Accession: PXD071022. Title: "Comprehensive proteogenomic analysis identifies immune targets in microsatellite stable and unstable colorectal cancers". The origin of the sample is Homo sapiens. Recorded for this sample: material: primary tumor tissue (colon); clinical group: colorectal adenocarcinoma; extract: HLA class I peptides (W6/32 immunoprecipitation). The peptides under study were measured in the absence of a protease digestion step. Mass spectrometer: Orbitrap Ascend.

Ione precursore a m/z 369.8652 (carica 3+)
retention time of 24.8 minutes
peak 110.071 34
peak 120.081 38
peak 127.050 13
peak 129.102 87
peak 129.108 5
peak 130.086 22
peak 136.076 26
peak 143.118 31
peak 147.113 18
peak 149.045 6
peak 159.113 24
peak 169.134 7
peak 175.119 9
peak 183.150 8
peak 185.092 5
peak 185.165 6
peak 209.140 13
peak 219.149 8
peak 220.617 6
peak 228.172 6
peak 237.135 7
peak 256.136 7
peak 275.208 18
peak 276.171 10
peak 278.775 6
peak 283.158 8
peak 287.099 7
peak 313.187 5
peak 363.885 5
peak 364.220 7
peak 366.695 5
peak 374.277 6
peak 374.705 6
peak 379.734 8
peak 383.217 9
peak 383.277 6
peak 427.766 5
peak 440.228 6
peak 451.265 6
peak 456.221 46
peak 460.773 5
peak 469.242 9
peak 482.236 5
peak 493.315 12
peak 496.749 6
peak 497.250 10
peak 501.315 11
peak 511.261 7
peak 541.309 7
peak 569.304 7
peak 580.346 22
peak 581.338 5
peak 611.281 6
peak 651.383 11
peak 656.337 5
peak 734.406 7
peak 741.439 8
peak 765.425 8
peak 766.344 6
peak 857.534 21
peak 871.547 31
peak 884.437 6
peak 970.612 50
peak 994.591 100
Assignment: AVGDNASAFKK
Est. probability: 99%
Could also be: -
Modifications: none | Molecular formula: C48H78N14O16 | Precursor mass error: +1.6 ppm | Explained intensity: 32% | Bonds covered: 7 of 10 | Protein: Quinone oxidoreductase (CRYZ, Q08257)
Fragment annotation: y1-H2O 129.10 | immonium F 120.08 | a2 143.12 | y5 580.35 | y1-NH3 130.09 | y1 147.11 | y2 275.21 | y4 493.32 | y6 651.38 | y9++ 469.24 | y7++ 383.22 | y7 765.43 | int. GDN 287.10 | y7-NH3++ 374.71